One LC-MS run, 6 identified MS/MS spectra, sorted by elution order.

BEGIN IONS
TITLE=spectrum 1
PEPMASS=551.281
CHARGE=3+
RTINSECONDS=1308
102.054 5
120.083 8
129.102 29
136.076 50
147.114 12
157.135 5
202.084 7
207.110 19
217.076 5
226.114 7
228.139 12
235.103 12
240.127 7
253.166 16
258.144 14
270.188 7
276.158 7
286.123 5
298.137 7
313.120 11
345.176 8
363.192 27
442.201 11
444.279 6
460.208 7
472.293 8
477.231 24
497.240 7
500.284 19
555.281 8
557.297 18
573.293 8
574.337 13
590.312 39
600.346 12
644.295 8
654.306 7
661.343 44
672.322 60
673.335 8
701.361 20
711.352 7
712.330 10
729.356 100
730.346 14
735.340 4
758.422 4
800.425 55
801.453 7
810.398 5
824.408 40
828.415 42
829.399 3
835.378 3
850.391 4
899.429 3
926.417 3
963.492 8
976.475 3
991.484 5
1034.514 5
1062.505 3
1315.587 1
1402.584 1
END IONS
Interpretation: LRTEGDGVYALNSEK (high)
PTMs: none; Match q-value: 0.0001; Source protein: Haptoglobin (HP, P19007)
What each peak is: 102.05 imm(E), 129.10 y1-H2O, 136.08 imm(Y), 147.11 y1, 202.08 internal NS, 253.17 b2-NH3, 258.14 y2-H2O, 270.19 b2, 276.16 y2, 345.18 y3-H2O, 363.19 y3, 460.21 y4-NH3, 477.23 y4, 500.28 b4, 557.30 b5, 573.29 y5-NH3, 590.31 y5, 661.34 y6, 672.32 b6, 711.35 b7-H2O, 712.33 b7-NH3, 729.36 b7, 800.43 a8, 810.40 b8-H2O, 824.41 y7, 828.42 b8, 963.49 y9-NH3, 991.48 b9, 1062.51 b10

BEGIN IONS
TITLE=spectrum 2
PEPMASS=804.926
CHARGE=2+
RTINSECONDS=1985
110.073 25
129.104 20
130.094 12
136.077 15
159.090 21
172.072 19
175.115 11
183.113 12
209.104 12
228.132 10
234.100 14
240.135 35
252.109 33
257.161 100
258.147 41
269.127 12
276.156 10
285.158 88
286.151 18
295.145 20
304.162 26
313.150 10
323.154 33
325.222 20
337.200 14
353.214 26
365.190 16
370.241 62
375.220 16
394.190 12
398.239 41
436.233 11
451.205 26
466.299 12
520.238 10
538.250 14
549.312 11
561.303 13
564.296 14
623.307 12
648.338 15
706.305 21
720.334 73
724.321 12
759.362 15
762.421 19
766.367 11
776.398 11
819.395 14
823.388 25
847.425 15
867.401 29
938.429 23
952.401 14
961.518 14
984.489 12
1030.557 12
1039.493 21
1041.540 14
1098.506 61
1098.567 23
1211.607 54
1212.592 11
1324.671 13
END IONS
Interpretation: GGGLLIGGHAQSWVEK (high)
PTMs: none; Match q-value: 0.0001; Source protein: TRPM8 channel-associated factor 3 (LOC100358868, G1SF28)
What each peak is: 110.07 imm(H), 159.09 imm(W), 172.07 b3, 228.13 internal GGL, 252.11 internal GGH, 257.16 a4, 258.15 y2-H2O, 276.16 y2, 285.16 b4, 375.22 y3, 398.24 b5, 561.30 y4, 648.34 y5, 759.36 y6-NH3, 762.42 b9, 776.40 y6, 847.43 y7, 961.52 b11, 984.49 y8, 1030.56 b12-H2O, 1211.61 y11

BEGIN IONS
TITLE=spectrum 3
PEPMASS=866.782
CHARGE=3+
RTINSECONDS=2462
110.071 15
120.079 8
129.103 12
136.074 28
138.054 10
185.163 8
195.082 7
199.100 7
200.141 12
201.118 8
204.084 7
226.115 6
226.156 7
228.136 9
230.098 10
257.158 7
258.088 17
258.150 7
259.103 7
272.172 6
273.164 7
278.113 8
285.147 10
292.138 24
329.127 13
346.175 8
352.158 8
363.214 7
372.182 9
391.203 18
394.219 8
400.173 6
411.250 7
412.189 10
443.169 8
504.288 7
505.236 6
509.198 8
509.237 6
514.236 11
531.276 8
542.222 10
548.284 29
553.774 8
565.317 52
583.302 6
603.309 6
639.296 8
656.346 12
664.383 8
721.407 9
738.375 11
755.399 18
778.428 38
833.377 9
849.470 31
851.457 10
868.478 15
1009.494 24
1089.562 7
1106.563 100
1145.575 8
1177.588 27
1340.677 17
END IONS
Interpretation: IVGNSGLNIYNLYAPC(cam)AGGVPGHVR (high)
PTMs: carbamidomethylation on C16; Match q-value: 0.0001; Source protein: Carboxypeptidase (CTSA, A0A5F9DMP1)
What each peak is: 110.07 imm(H), 136.07 imm(Y), 185.16 a2, 257.16 y2-NH3, 258.09 internal PC(cam), 259.10 internal GNS, 278.11 internal YN, 292.14 internal PGH, 329.13 internal APC(cam), 394.22 y3-NH3, 411.25 y3, 443.17 internal PC(cam)AGG, 505.24 internal NIYN, 548.28 y5-NH3, 553.77 y11++, 565.32 y5, 664.38 y6, 721.41 y7, 738.38 b8-NH3, 755.40 b8, 778.43 y8, 849.47 y9, 851.46 b9-NH3, 868.48 b9, 1009.49 y10, 1106.56 y11, 1145.58 b11, 1177.59 y12, 1340.68 y13

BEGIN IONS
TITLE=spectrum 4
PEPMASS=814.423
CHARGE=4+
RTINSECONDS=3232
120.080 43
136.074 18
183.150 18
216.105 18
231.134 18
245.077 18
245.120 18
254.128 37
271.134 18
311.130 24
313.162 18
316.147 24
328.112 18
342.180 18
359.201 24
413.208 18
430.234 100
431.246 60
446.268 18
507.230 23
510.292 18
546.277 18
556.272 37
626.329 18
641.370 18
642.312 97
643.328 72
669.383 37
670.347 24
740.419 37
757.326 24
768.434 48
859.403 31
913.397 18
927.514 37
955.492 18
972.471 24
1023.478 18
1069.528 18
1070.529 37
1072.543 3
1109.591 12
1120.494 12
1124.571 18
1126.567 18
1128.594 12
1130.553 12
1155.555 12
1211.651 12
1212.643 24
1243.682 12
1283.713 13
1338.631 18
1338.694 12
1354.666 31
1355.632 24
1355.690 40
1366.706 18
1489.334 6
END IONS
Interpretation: NRPTSIVWDGLDPDKLYTLVLTDPDAPSR (fairly high)
PTMs: none; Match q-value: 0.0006; Source protein: Phosphatidylethanolamine-binding protein 1 (PEBP1, Q8MK67)
What each peak is: 136.07 imm(Y), 245.12 y2-NH3, 254.13 b2-NH3, 328.11 internal DPD, 342.18 y3-NH3, 359.20 y3, 413.21 y4-NH3, 430.23 y4, 556.27 b5, 642.31 y6, 757.33 y7, 768.43 b7, 1069.53 b9, 1070.53 y10, 1126.57 b10, 1354.67 b12, 1355.69 b24++

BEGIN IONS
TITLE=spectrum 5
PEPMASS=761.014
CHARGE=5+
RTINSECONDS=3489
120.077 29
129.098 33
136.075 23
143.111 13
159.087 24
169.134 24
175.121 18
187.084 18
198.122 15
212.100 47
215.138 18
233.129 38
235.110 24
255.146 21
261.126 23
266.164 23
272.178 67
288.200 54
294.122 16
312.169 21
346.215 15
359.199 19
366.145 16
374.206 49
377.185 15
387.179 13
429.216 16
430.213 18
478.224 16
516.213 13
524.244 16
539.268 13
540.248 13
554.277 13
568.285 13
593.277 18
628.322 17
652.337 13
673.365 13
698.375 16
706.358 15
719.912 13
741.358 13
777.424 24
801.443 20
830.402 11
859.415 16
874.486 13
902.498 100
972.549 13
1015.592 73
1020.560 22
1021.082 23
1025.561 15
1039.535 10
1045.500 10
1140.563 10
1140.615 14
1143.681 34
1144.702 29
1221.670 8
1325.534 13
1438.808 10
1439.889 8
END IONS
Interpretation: WLSEKFTLGLDFPNLPYLIDGTHKLTQSNAILR (fairly high)
PTMs: none; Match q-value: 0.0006
What each peak is: 136.08 imm(Y), 175.12 y1, 272.18 a2, 288.20 y2, 374.21 internal LPY, 719.91 y13++, 777.42 y14++, 801.44 y7, 902.50 y8, 1015.59 y9, 1020.56 y18++, 1143.68 y10, 1438.81 y13

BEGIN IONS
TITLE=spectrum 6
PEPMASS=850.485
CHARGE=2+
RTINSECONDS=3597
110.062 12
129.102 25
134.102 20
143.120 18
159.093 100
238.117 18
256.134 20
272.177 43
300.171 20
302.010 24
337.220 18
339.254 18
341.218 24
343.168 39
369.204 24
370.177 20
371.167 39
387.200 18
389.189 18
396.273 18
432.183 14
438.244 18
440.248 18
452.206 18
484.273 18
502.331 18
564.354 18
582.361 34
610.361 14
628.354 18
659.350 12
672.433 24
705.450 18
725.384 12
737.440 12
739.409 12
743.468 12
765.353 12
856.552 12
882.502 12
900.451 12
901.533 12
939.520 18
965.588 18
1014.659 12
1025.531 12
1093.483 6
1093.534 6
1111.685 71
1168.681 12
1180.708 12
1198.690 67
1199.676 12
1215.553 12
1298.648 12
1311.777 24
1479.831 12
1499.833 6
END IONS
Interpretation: TTWISPGTLAGLLELK (fairly high)
PTMs: none; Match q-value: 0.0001
What each peak is: 129.10 y1-H2O, 159.09 imm(W), 371.17 b3-H2O, 389.19 b3, 502.33 y4, 672.43 y6, 743.47 y7, 856.55 y8, 1111.69 y11, 1180.71 y12-H2O, 1198.69 y12, 1311.78 y13, 1479.83 y14-H2O

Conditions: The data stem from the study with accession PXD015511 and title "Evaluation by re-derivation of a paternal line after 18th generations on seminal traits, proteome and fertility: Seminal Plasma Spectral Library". Sample source (organism): Oryctolagus cuniculus. Pooled seminal plasma was resolved by 1D SDS-PAGE into 5 slices, in-gel trypsin digested, and analysed by nano-LC (C18, 30 min gradient) on a TripleTOF 5600 in data-dependent acquisition for a spectral library. The sample: strain: paternal line R; material: seminal plasma; extract: 1D SDS-PAGE gel slices, in-gel trypsin digest. Digestion enzyme: trypsin. Measurements were performed with TripleTOF 5600 as the instrument.